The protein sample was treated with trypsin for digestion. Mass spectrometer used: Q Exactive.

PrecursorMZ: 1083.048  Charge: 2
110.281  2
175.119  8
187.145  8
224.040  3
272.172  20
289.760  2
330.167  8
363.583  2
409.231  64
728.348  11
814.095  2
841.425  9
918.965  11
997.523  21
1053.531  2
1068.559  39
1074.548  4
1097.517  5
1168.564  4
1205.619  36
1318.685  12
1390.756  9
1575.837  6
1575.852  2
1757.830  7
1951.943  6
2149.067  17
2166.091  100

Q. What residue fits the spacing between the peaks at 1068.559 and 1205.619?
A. Gap 137.060: histidine (H), residue mass 137.059.

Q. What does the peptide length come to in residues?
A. It contains 20 residues.

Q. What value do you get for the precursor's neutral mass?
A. A neutral mass of 2164.081 Da follows from (m/z − 1.00728) × 2.

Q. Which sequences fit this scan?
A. TIDFNGQALHAGVLGFDHPR (firm)

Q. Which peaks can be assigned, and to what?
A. y1 at 175.119; a2 at 187.145; y2 at 272.172; b3 at 330.167; y3 at 409.231; y6 at 728.348; y7 at 841.425; y9 at 997.523; y10 at 1068.559; y11 at 1205.619

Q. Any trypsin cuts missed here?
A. Zero.